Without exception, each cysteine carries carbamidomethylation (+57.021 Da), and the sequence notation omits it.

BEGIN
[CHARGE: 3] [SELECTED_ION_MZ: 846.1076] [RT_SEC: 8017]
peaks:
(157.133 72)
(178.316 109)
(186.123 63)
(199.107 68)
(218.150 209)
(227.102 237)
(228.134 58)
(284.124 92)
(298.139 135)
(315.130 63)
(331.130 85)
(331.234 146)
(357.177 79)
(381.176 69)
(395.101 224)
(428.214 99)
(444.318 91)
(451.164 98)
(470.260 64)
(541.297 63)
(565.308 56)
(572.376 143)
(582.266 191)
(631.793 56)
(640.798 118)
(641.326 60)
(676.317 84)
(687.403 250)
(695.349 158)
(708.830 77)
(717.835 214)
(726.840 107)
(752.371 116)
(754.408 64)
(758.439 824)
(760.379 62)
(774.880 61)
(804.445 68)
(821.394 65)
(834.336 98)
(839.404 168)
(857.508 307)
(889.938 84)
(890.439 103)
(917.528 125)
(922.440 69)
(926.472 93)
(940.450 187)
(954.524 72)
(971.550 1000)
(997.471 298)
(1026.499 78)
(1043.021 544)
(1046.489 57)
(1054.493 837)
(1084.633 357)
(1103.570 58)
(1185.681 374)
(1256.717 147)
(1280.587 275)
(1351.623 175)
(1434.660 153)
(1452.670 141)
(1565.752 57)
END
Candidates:
* YRFDLGSTGGPEATLNVADQLIAK (prob. 0.99)
Theoretical neutral mass: 2535.2969 Da | Intensity explained: 80% | Backbone bonds with an ion: 18 of 23 | Measured neutral mass: 2535.301 Da
Peak annotations:
int. PE-28	199.11
y2	218.15
int. PE	227.10
int. LN	228.13
int. GPE	284.12
int. PEA	298.14
int. ADQ	315.13
y3	331.23
int. DQL	357.18
int. ADQL	428.21
y4	444.32
int. DQLI	470.26
y5	572.38
b4	582.27
b12-18^2	631.79
b12^2	640.80
b13^2	676.32
y6	687.40
b5	695.35
b14-18^2	717.84
b14^2	726.84
b6	752.37
y7	758.44
b7-18	821.39
b7	839.40
y8	857.51
b17^2	889.94
b17^2+i	890.44
b8-18	922.44
b8	940.45
y9-17	954.52
y9	971.55
b9	997.47
a10	1026.50
b10	1054.49
y10	1084.63
y11	1185.68
y12	1256.72
b12	1280.59
b13	1351.62
b14-18	1434.66
b14	1452.67
b15	1565.75

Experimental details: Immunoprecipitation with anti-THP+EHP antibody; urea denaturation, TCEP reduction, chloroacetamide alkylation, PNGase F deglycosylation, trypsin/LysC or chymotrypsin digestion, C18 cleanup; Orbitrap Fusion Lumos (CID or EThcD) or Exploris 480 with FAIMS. Recorded for this sample: organism: Homo sapiens; method: Orbitrap Fusion Lumos, trypsin digest, EThcD. Proteins were subjected to digestion with trypsin. Fragmentation was carried out by HCD.